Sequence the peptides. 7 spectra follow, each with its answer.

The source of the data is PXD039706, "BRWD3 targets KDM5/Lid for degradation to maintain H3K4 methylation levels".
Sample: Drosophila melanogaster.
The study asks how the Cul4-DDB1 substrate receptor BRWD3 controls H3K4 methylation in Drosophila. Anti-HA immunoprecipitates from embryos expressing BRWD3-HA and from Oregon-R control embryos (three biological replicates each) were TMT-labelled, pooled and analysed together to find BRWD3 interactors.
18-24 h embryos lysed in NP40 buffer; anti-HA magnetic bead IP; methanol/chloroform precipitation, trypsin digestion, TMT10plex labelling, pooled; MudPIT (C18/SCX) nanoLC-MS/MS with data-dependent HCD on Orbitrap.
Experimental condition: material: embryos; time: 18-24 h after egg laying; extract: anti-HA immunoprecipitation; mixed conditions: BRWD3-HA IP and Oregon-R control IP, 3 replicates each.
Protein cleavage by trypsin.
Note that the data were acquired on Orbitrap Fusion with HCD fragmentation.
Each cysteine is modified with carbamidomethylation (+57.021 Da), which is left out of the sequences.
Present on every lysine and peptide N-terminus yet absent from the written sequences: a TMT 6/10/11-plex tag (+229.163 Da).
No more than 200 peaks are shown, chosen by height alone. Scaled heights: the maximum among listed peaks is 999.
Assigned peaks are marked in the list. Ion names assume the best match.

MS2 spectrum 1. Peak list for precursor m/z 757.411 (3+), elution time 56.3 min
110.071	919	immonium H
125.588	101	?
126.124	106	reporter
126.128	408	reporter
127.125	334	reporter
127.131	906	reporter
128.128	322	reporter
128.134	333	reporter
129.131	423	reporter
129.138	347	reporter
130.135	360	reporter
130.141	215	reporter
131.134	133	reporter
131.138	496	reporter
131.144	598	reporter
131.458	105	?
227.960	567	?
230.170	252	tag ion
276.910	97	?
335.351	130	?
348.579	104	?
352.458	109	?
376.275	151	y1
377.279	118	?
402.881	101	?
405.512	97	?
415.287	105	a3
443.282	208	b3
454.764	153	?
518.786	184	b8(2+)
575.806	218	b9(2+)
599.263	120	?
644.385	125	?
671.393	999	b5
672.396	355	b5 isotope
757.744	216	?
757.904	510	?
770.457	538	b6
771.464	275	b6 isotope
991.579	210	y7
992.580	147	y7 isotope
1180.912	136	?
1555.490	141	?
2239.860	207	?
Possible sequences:
1. AAALDVHENEPYNGALK - highly likely
Bonds covered: 7 of 16 | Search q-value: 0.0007

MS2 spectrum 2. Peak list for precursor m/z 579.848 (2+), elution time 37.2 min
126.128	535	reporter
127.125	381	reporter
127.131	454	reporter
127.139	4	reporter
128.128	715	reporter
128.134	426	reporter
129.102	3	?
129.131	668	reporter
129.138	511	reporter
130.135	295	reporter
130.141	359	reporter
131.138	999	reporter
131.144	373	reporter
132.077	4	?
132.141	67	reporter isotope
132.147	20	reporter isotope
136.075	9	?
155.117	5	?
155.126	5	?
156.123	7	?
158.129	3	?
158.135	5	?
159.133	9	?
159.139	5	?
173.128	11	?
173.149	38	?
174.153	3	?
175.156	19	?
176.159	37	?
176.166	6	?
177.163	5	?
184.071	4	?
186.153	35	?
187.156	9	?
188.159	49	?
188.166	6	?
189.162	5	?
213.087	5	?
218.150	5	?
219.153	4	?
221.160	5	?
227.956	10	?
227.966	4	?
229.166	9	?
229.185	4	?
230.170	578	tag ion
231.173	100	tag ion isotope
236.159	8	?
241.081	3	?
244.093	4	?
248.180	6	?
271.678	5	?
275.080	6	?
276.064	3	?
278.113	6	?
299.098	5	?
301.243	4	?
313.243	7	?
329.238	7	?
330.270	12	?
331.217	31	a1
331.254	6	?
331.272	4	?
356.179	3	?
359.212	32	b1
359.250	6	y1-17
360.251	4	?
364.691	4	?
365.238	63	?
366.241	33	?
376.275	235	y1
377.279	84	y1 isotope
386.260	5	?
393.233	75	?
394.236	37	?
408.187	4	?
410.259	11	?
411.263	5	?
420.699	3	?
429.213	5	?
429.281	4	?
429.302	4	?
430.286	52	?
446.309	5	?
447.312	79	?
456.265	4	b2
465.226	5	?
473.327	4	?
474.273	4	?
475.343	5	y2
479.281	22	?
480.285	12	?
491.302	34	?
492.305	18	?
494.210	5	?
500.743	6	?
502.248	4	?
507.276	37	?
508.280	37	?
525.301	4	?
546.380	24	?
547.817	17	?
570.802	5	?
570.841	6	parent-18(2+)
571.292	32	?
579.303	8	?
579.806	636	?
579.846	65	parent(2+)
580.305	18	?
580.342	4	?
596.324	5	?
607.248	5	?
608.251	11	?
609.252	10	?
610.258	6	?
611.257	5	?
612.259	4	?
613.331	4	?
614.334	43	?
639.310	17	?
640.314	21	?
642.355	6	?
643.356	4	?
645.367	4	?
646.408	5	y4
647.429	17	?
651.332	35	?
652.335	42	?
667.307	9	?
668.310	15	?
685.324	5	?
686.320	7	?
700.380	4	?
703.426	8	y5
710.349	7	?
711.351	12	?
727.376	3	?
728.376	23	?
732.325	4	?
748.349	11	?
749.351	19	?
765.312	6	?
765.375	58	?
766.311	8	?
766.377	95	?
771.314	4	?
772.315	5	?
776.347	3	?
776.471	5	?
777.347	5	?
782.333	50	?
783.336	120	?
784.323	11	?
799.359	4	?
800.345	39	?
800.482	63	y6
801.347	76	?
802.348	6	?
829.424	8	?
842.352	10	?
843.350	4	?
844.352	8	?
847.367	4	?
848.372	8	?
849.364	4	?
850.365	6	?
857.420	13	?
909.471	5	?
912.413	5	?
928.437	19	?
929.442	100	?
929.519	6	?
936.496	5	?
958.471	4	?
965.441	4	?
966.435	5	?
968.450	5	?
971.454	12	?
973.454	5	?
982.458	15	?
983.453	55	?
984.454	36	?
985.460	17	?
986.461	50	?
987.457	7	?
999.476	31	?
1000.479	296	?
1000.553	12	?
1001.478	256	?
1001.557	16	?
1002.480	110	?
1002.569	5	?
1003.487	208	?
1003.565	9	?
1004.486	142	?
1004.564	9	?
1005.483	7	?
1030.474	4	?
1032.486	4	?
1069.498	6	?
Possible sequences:
1. EPGGNVK - highly likely
Bonds covered: 5 of 6 | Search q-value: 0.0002

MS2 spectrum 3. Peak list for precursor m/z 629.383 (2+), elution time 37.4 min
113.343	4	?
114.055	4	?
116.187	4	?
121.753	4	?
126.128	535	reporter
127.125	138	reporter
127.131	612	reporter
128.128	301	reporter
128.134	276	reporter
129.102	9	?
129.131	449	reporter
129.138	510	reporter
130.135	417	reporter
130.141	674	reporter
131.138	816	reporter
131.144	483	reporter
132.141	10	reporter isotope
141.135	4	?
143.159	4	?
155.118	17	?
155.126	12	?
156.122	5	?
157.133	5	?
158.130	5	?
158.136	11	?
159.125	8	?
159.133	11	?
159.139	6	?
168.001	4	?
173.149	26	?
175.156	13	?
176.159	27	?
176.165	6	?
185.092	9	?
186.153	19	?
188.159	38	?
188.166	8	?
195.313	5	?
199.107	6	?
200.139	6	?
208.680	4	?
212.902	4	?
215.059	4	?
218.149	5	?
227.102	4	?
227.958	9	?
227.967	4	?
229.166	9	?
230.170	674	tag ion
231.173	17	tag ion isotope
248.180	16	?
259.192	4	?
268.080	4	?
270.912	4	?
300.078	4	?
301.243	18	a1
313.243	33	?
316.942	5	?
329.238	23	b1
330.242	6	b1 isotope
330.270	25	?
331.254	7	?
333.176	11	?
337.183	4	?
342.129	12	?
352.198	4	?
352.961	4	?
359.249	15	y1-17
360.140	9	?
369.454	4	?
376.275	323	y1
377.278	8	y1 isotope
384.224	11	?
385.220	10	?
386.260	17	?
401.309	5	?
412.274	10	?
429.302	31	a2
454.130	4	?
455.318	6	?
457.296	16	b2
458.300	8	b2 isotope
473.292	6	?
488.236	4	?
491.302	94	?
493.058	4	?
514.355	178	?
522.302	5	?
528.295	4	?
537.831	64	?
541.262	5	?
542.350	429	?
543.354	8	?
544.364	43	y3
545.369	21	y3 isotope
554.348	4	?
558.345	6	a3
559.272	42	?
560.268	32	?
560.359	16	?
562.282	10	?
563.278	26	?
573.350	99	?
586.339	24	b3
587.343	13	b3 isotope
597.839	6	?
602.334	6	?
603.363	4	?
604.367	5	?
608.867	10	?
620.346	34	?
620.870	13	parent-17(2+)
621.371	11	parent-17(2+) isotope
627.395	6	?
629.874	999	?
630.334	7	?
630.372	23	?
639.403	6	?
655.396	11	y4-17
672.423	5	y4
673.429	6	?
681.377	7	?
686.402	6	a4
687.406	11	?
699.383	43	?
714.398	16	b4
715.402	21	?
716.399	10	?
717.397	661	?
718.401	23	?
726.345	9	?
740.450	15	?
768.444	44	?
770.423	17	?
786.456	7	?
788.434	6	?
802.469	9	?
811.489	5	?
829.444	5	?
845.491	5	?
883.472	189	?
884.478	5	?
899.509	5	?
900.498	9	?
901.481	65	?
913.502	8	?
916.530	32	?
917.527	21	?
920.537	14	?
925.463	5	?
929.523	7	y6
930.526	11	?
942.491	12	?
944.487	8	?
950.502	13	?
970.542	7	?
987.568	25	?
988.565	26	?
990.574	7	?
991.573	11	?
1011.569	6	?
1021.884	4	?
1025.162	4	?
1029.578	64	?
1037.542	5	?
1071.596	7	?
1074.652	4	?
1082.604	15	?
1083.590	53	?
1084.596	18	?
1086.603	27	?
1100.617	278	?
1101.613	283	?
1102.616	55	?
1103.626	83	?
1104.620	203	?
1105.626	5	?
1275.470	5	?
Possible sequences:
1. VQEQPAK - highly likely
Bonds covered: 5 of 6 | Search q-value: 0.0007

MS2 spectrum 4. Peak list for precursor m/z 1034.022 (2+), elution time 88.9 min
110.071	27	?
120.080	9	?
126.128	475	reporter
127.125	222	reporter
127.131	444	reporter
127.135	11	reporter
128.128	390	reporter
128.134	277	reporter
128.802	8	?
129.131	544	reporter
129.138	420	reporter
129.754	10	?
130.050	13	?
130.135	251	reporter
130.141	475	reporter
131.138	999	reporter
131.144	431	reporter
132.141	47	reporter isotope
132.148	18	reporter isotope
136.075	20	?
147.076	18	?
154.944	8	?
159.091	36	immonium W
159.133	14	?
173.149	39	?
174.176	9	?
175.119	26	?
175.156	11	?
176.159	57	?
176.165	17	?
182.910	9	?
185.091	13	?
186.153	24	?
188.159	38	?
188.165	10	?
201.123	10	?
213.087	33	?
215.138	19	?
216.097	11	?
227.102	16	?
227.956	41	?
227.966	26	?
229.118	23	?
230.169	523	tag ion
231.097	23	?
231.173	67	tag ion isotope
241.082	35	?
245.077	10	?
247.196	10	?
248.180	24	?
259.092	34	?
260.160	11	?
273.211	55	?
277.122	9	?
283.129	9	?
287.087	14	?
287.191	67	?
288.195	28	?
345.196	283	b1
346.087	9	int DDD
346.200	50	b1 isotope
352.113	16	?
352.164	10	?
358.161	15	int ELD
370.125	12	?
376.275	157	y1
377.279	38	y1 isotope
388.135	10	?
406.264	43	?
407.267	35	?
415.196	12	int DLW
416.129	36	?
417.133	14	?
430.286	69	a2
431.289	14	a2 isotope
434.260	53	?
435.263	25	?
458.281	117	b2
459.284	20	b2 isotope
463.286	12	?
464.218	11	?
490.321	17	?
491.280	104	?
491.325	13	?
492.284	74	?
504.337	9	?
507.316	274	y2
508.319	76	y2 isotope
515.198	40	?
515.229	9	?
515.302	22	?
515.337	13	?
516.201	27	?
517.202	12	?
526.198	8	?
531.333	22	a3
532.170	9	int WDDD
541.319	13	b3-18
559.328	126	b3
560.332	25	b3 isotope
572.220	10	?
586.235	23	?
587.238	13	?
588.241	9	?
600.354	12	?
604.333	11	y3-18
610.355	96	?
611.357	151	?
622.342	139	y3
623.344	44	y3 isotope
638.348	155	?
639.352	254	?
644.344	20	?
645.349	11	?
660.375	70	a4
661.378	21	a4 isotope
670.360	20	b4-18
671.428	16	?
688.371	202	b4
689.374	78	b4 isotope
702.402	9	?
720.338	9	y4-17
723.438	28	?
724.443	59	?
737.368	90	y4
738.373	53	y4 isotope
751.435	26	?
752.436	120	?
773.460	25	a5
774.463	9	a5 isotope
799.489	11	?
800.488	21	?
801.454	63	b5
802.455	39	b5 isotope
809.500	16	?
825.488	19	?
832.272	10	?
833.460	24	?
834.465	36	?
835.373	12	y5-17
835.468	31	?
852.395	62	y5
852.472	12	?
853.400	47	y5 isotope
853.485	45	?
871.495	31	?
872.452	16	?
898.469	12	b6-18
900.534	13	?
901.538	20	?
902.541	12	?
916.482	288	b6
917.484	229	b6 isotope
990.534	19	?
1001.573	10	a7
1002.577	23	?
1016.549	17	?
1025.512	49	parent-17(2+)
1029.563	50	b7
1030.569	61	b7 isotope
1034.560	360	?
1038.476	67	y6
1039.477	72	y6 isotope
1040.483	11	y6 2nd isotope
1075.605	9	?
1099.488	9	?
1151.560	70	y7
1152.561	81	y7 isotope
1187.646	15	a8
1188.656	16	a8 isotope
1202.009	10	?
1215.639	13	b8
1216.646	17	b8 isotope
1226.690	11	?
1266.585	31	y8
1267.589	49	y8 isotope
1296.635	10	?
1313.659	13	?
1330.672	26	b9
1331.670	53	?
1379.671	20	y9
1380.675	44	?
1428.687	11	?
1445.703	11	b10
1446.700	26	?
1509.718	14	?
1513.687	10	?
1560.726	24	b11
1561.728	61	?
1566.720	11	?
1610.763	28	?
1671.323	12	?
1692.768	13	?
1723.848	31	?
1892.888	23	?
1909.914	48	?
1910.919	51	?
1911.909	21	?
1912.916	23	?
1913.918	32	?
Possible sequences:
1. DLTELDLWDDDMK - almost certain
Bonds covered: 12 of 12 | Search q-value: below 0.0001

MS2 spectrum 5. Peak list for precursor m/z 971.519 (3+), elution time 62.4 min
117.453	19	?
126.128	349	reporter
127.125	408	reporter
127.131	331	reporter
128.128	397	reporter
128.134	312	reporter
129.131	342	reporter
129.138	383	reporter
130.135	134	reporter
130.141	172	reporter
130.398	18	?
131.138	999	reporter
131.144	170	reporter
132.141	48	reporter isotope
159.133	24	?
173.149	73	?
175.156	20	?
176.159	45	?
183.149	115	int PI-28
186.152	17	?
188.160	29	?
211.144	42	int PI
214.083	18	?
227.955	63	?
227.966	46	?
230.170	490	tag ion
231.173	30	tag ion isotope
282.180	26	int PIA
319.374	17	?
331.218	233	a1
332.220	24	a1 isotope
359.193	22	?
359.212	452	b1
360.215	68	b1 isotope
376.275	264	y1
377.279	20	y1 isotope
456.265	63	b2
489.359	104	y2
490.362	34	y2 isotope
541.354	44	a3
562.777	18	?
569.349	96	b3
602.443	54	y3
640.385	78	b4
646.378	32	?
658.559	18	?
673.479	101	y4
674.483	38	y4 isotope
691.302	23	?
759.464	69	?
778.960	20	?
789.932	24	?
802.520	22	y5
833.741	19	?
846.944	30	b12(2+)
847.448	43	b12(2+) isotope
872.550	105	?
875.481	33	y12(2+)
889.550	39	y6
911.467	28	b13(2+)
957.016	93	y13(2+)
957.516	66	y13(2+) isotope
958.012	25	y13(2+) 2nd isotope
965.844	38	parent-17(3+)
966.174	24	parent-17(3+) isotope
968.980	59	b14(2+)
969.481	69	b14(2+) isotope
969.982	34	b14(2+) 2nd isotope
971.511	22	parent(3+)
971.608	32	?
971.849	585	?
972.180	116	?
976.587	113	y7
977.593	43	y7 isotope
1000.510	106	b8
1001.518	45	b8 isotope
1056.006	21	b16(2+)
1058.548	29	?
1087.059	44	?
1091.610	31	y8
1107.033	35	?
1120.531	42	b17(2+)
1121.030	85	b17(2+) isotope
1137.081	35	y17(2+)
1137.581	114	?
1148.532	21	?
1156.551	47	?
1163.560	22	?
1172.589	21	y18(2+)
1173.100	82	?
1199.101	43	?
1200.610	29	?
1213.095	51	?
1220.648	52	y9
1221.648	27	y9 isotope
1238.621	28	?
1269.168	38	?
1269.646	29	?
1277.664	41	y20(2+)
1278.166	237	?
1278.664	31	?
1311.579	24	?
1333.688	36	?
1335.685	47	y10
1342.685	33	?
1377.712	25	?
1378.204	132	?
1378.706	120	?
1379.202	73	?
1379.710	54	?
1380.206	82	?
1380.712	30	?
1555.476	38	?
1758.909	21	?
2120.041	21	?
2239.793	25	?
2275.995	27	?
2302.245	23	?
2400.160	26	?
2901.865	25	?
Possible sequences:
1. EPIATGSDYGKDEDSSEALLK - almost certain
Bonds covered: 16 of 20 | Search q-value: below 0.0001

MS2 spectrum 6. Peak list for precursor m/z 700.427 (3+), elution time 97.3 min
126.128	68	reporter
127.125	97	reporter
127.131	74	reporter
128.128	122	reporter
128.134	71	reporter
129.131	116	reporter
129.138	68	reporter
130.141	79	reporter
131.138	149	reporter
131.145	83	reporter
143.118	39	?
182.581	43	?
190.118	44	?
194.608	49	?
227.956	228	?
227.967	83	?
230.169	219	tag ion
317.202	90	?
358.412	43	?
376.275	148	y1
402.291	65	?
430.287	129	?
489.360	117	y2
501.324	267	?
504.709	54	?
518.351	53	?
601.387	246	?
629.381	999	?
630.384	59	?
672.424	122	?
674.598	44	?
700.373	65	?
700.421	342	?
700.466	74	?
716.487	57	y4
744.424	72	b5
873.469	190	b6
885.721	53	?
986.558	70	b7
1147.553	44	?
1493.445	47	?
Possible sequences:
1. VGIMNELVQGIQVIK - highly likely
Bonds covered: 6 of 14 | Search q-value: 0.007

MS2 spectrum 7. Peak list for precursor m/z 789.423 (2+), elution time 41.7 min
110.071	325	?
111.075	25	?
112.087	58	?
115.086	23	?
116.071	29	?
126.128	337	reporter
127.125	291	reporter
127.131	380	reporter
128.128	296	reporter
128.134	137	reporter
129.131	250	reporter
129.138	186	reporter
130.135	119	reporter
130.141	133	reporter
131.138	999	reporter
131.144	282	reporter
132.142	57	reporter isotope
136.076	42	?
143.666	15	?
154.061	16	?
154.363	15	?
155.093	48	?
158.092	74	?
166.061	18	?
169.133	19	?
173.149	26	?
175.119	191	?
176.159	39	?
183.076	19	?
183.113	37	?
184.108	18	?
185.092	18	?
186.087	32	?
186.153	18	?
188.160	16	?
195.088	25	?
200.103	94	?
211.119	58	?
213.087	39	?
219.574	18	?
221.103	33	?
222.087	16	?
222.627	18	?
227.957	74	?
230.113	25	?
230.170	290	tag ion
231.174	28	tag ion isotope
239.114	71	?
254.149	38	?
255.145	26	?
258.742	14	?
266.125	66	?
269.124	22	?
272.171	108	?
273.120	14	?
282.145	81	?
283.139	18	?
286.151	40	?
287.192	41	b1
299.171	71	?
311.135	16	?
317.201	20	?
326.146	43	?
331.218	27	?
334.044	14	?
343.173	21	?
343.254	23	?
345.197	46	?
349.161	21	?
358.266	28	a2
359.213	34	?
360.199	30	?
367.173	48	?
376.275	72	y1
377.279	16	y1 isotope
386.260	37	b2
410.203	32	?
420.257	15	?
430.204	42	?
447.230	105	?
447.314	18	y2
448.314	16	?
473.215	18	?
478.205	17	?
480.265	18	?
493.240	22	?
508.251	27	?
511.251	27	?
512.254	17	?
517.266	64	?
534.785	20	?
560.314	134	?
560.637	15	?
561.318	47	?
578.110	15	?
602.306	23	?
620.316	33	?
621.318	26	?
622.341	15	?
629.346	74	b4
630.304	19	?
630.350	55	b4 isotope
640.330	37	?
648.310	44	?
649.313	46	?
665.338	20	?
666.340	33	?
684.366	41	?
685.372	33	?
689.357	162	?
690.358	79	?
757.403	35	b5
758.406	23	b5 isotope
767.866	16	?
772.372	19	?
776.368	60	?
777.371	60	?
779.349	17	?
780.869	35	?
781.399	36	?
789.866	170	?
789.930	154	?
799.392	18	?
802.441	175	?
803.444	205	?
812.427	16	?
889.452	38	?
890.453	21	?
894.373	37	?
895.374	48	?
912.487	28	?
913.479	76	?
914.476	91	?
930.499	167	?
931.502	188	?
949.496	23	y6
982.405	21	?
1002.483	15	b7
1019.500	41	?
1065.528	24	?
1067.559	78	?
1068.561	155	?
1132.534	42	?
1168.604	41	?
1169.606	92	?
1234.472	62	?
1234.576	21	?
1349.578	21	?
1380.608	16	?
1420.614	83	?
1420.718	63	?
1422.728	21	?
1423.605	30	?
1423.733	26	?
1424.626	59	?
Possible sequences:
1. GVQDQMNEAK - highly likely
Bonds covered: 7 of 9 | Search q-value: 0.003